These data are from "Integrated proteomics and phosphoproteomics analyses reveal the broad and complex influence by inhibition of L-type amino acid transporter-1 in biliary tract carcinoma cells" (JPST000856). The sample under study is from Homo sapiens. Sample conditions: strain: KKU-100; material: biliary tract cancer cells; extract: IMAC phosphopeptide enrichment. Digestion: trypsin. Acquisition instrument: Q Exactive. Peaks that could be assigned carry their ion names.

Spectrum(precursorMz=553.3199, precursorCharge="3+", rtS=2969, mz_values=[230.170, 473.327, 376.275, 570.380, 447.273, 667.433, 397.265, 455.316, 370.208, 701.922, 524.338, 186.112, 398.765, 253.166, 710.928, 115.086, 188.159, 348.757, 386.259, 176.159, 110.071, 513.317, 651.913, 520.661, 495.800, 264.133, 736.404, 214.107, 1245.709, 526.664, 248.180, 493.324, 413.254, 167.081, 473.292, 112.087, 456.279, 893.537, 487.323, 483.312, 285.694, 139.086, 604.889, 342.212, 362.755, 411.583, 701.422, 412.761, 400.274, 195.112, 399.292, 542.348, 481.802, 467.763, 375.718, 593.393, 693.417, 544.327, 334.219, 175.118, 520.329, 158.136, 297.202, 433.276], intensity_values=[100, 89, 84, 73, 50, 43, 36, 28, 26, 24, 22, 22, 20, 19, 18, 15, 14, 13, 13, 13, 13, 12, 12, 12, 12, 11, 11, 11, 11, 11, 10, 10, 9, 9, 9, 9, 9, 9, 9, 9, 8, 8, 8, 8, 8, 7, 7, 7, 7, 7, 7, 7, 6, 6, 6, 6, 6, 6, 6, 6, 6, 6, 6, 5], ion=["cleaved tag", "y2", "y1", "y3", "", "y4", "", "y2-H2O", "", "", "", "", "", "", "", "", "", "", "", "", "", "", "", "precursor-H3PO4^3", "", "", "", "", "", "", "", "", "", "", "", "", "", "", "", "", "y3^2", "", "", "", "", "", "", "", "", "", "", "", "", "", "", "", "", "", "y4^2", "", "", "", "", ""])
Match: (+229.16)-VVALDPS(+79.97)PPPK(+229.16)
Match probability: 0.80
Next best: none found
Precursor neutral mass: 1656.938 Da